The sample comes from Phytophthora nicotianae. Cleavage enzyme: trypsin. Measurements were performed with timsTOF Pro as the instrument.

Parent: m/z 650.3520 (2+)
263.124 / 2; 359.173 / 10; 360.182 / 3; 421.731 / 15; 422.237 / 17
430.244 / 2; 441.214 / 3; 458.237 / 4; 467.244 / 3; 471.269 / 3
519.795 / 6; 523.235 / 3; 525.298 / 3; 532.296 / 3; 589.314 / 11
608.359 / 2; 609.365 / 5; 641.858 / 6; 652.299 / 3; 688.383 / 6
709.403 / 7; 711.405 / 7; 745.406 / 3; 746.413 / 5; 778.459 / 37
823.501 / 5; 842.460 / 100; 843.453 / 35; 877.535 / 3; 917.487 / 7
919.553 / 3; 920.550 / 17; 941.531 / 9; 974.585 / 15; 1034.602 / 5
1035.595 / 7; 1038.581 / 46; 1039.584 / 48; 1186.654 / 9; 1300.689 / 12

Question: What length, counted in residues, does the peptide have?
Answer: The peptide is 12 residues long.

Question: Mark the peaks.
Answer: b3 = 359.173; y8^2 = 421.731; a4 = 430.244; b4-NH3 = 441.214; b4 = 458.237; y9^2 = 471.269; y10^2 = 519.795; y4 = 532.296; y5 = 589.314; y6 = 688.383; y7 = 745.406; y8-CH4SO = 778.459; y8 = 842.460; y9-CH4SO = 877.535; y9 = 941.531; y10-CH4SO = 974.585; y10 = 1038.581; y10 iso1 = 1039.584

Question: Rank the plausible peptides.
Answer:
- NFPVPGVGPIM(ox)R (99%)

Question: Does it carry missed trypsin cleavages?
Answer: No missed sites.

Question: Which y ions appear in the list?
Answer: y4, y5, y6, y7, y8, y9 and y10.

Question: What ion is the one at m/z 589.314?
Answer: Assignment for m/z 589.314: y5, i.e. the last 5 residues (GPIMR), charge 1+.

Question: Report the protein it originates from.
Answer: Acyl-coenzyme A dehydrogenase (L917_18051, W2KAS3), residues 626 to 637 (not unique: other genes encoding it, 5).